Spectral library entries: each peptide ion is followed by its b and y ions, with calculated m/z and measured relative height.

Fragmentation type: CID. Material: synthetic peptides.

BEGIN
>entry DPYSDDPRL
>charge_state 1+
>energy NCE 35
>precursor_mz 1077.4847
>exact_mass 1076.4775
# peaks
1) 385.256=44 <y3>
2) 463.182=1 <b4>
3) 500.283=1 <y4>
4) 578.209=1 <b5>
5) 615.310=1 <y5>
6) 693.236=1 <b6>
7) 702.342=1 <y6>
8) 790.289=1 <b7>
9) 865.405=4 <y7>
10) 946.390=1 <b8>
11) 962.458=100 <y8>
END

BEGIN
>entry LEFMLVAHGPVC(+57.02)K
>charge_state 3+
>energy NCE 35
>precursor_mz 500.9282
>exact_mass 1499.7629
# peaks
1) 147.113=1 <y1>
2) 243.134=11 <b2>
3) 252.136=1 <y4^2>
4) 307.143=1 <y2>
5) 349.176=1 <y6^2>
6) 384.695=1 <y7^2>
7) 390.202=1 <b3>
8) 406.212=1 <y3>
9) 434.229=2 <y8^2>
10) 471.249=1 <b8^2>
11) 490.771=4 <y9^2>
12) 503.265=1 <y4>
13) 521.243=1 <b4>
14) 556.291=8 <y10^2>
15) 560.286=1 <y5>
16) 597.821=1 <b11^2>
17) 629.825=100 <y11^2>
18) 634.327=1 <b5>
19) 694.347=10 <y12^2>
20) 697.345=1 <y6>
21) 733.395=1 <b6>
22) 768.382=1 <y7>
23) 804.432=1 <b7>
24) 867.451=1 <y8>
25) 980.535=1 <y9>
26) 998.513=1 <b9>
END

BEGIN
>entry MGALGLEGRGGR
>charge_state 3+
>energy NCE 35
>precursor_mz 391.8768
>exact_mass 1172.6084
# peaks
1) 145.085=1 <y3^2>
2) 175.119=1 <y1>
3) 189.069=5 <b2>
4) 223.135=1 <y4^2>
5) 232.140=1 <y2>
6) 251.646=5 <y5^2>
7) 260.106=9 <b3>
8) 289.162=1 <y3>
9) 316.167=1 <y6^2>
10) 373.190=7 <b4>
11) 401.220=37 <y8^2>
12) 430.212=1 <b5>
13) 443.234=1 <b9^2>
14) 445.263=1 <y4>
15) 457.762=13 <y9^2>
16) 493.281=23 <y10^2>
17) 500.256=1 <b11^2>
18) 502.284=1 <y5>
19) 521.791=100 <y11^2>
20) 543.296=1 <b6>
21) 631.327=1 <y6>
22) 672.339=1 <b7>
23) 744.411=1 <y7>
END

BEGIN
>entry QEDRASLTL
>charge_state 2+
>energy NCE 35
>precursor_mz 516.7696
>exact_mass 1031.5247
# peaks
1) 233.150=50 <y2>
2) 258.108=3 <b2>
3) 265.122=1 <b4^2>
4) 330.706=1 <y6^2>
5) 344.156=1 <b6^2>
6) 346.234=5 <y3>
7) 373.135=2 <b3>
8) 388.219=1 <y7^2>
9) 400.698=9 <b7^2>
10) 433.266=9 <y4>
11) 451.222=100 <b8^2>
12) 452.740=1 <y8^2>
13) 504.303=2 <y5>
14) 529.237=3 <b4>
15) 600.274=6 <b5>
16) 660.404=4 <y6>
17) 687.306=9 <b6>
18) 775.431=12 <y7>
19) 800.390=52 <b7>
20) 901.437=9 <b8>
21) 904.473=1 <y8>
END

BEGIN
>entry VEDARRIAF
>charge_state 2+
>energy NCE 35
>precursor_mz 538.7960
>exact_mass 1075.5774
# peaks
1) 166.086=3 <y1>
2) 229.118=3 <b2>
3) 237.123=2 <y2>
4) 286.145=1 <b5^2>
5) 331.708=1 <y5^2>
6) 344.145=1 <b3>
7) 350.207=2 <y3>
8) 364.196=9 <b6^2>
9) 367.227=100 <y6^2>
10) 415.182=3 <b4>
11) 420.738=5 <b7^2>
12) 424.741=40 <y7^2>
13) 456.257=15 <b8^2>
14) 489.262=3 <y8^2>
15) 506.309=4 <y4>
16) 571.283=1 <b5>
17) 662.410=1 <y5>
18) 727.385=1 <b6>
19) 733.447=1 <y6>
20) 840.469=1 <b7>
21) 848.474=1 <y7>
22) 911.506=1 <b8>
END

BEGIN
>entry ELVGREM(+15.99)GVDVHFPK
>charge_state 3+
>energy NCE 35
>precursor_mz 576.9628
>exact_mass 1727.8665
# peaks
1) 243.134=19 <b2>
2) 244.166=10 <y2>
3) 264.650=2 <y4^2>
4) 314.184=17 <y5^2>
5) 342.202=4 <b3>
6) 371.698=9 <y6^2>
7) 391.234=22 <y3>
8) 399.224=1 <b4>
9) 416.205=1 <b7^2>
10) 421.232=4 <y7^2>
11) 444.716=4 <b8^2>
12) 449.743=4 <y8^2>
13) 494.250=9 <b9^2>
14) 523.260=13 <y9^2>
15) 528.293=13 <y4>
16) 551.763=5 <b10^2>
17) 555.325=28 <b5>
18) 587.782=4 <y10^2>
19) 601.298=2 <b11^2>
20) 627.361=8 <y5>
21) 665.832=4 <y11^2>
22) 669.827=7 <b12^2>
23) 684.367=2 <b6>
24) 694.343=100 <y12^2>
25) 742.388=42 <y6>
26) 743.361=100 <b13^2>
27) 743.877=100 <y13^2>
28) 800.419=13 <y14^2>
29) 831.403=1 <b7>
30) 841.457=2 <y7>
31) 888.424=1 <b8>
32) 898.478=7 <y8>
33) 987.493=1 <b9>
34) 1045.514=1 <y9>
35) 1102.520=1 <b10>
36) 1201.588=1 <b11>
END

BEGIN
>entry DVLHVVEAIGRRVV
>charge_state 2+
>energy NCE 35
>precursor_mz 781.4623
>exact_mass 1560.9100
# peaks
1) 328.187=1 <b3>
2) 373.256=2 <y3>
3) 432.235=1 <b8^2>
4) 450.275=1 <y8^2>
5) 465.246=11 <b4>
6) 499.809=1 <y9^2>
7) 517.287=1 <b10^2>
8) 529.357=2 <y4>
9) 549.343=1 <y10^2>
10) 564.314=13 <b5>
11) 586.378=2 <y5>
12) 595.338=1 <b11^2>
13) 617.873=8 <y11^2>
14) 663.382=7 <b6>
15) 673.389=25 <b12^2>
16) 674.415=22 <y12^2>
17) 699.462=2 <y6>
18) 722.923=27 <b13^2>
19) 723.949=100 <y13^2>
20) 770.500=11 <y7>
21) 792.425=5 <b7>
22) 863.462=3 <b8>
23) 899.542=2 <y8>
24) 976.546=3 <b9>
25) 998.611=4 <y9>
26) 1033.568=1 <b10>
27) 1097.679=3 <y10>
28) 1189.669=2 <b11>
29) 1234.738=1 <y11>
30) 1345.770=1 <b12>
31) 1446.890=1 <y13>
END

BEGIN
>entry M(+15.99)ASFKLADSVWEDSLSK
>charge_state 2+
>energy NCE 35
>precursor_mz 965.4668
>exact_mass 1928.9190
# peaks
1) 306.112=1 <b3>
2) 347.229=1 <y3>
3) 434.261=20 <y4>
4) 453.180=2 <b4>
5) 482.243=1 <y8^2>
6) 484.231=1 <b9^2>
7) 525.759=1 <y9^2>
8) 549.288=11 <y5>
9) 581.275=5 <b5>
10) 583.272=1 <y10^2>
11) 618.791=1 <y11^2>
12) 626.805=2 <b11^2>
13) 675.333=1 <y12^2>
14) 678.330=13 <y6>
15) 691.326=2 <b12^2>
16) 694.359=17 <b6>
17) 739.380=8 <y13^2>
18) 748.840=2 <b13^2>
19) 765.396=11 <b7>
20) 792.356=4 <b14^2>
21) 812.914=7 <y14^2>
22) 848.898=3 <b15^2>
23) 856.430=14 <y15^2>
24) 864.410=38 <y7>
25) 880.423=58 <b8>
26) 891.949=5 <y16^2>
27) 892.414=4 <b16^2>
28) 967.455=1 <b9>
29) 1050.510=100 <y9>
30) 1066.524=17 <b10>
31) 1165.537=40 <y10>
32) 1236.574=72 <y11>
33) 1252.603=7 <b11>
34) 1349.658=65 <y12>
35) 1381.646=9 <b12>
36) 1477.753=19 <y13>
37) 1496.673=22 <b13>
38) 1583.705=3 <b14>
39) 1624.822=8 <y14>
40) 1696.789=8 <b15>
41) 1711.854=3 <y15>
42) 1782.891=2 <y16>
43) 1783.821=3 <b16>
END

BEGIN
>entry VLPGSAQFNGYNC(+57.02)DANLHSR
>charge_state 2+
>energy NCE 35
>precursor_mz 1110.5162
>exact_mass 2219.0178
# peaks
1) 310.213=1 <b3>
2) 399.210=1 <y3>
3) 454.266=1 <b5>
4) 512.294=2 <y4>
5) 525.303=1 <b6>
6) 625.273=1 <y10^2>
7) 626.337=2 <y5>
8) 653.362=1 <b7>
9) 653.783=1 <y11^2>
10) 697.374=7 <y6>
11) 784.339=1 <y13^2>
12) 800.430=1 <b8>
13) 812.401=2 <y7>
14) 848.368=1 <y14^2>
15) 883.887=1 <y15^2>
16) 914.473=1 <b9>
17) 927.403=2 <y16^2>
18) 955.914=1 <y17^2>
19) 971.495=1 <b10>
20) 972.432=2 <y8>
21) 1004.440=100 <y18^2>
22) 1023.460=1 <b19^2>
23) 1060.982=2 <y19^2>
24) 1086.474=5 <y9>
25) 1134.558=1 <b11>
26) 1248.601=1 <b12>
27) 1249.538=2 <y10>
28) 1306.559=10 <y11>
29) 1408.631=1 <b13>
30) 1420.602=5 <y12>
31) 1523.658=2 <b14>
32) 1567.671=3 <y13>
33) 1594.695=1 <b15>
34) 1695.729=1 <y14>
35) 1708.738=1 <b16>
36) 1766.766=1 <y15>
37) 1821.823=1 <b17>
38) 1910.820=1 <y17>
39) 1958.881=1 <b18>
END

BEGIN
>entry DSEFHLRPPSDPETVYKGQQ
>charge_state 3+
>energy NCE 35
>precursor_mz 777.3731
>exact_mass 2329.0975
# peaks
1) 275.135=1 <y2>
2) 312.161=1 <y5^2>
3) 332.109=3 <b3>
4) 332.156=3 <y3>
5) 365.164=1 <b6^2>
6) 412.219=1 <y7^2>
7) 443.214=2 <b7^2>
8) 460.251=5 <y4>
9) 479.177=2 <b4>
10) 491.741=1 <b8^2>
11) 525.267=6 <y9^2>
12) 540.267=2 <b9^2>
13) 582.780=1 <y10^2>
14) 583.783=11 <b10^2>
15) 616.236=9 <b5>
16) 623.315=8 <y5>
17) 626.296=1 <y11^2>
18) 641.297=100 <b11^2>
19) 674.823=2 <y12^2>
20) 689.823=3 <b12^2>
21) 722.383=6 <y6>
22) 723.349=31 <y13^2>
23) 729.320=20 <b6>
24) 754.344=8 <b13^2>
25) 801.400=9 <y14^2>
26) 804.868=5 <b14^2>
27) 823.431=7 <y7>
28) 854.402=9 <b15^2>
29) 857.942=21 <y15^2>
30) 885.421=22 <b7>
31) 926.471=20 <y16^2>
32) 935.934=7 <b16^2>
33) 952.473=2 <y8>
34) 982.474=1 <b8>
35) 999.981=10 <b17^2>
36) 1000.005=10 <y17^2>
37) 1028.492=3 <b18^2>
38) 1049.526=53 <y9>
39) 1064.526=2 <y18^2>
40) 1079.527=1 <b9>
41) 1092.521=12 <b19^2>
42) 1164.553=1 <y10>
43) 1166.559=1 <b10>
44) 1251.585=1 <y11>
45) 1281.586=7 <b11>
46) 1348.638=1 <y12>
47) 1378.639=1 <b12>
48) 1445.691=1 <y13>
49) 1507.681=1 <b13>
50) 1707.797=1 <b15>
51) 1870.861=1 <b16>
END

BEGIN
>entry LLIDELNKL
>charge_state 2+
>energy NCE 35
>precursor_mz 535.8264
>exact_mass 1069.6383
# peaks
1) 227.175=45 <b2>
2) 244.166=2 <y4^2>
3) 260.197=7 <y2>
4) 340.259=9 <b3>
5) 366.200=1 <y6^2>
6) 374.240=16 <y3>
7) 422.742=12 <y7^2>
8) 455.286=15 <b4>
9) 470.279=85 <b8^2>
10) 479.284=18 <y8^2>
11) 487.324=10 <y4>
12) 584.329=11 <b5>
13) 616.366=9 <y5>
14) 697.413=14 <b6>
15) 731.393=40 <y6>
16) 811.456=15 <b7>
17) 844.477=100 <y7>
18) 939.551=29 <b8>
19) 957.562=6 <y8>
END

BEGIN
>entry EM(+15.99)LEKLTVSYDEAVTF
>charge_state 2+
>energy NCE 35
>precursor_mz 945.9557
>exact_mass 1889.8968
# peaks
1) 267.134=4 <y2>
2) 277.085=1 <b2>
3) 366.202=7 <y3>
4) 390.169=3 <b3>
5) 437.239=3 <y4>
6) 519.212=4 <b4>
7) 524.273=1 <b9^2>
8) 566.282=16 <y5>
9) 605.805=2 <b10^2>
10) 647.307=27 <b5>
11) 663.318=6 <b11^2>
12) 681.309=8 <y6>
13) 727.840=10 <b12^2>
14) 751.375=3 <y13^2>
15) 760.391=20 <b6>
16) 763.358=51 <b13^2>
17) 812.892=20 <b14^2>
18) 844.372=16 <y7>
19) 861.439=27 <b7>
20) 881.434=11 <y15^2>
21) 931.404=100 <y8>
22) 960.507=98 <b8>
23) 1030.473=14 <y9>
24) 1047.539=11 <b9>
25) 1131.520=10 <y10>
26) 1210.602=24 <b10>
27) 1244.604=3 <y11>
28) 1325.629=10 <b11>
29) 1372.699=4 <y12>
30) 1454.672=10 <b12>
31) 1501.742=2 <y13>
32) 1525.709=18 <b13>
33) 1614.826=2 <y14>
34) 1624.777=26 <b14>
35) 1725.825=1 <b15>
END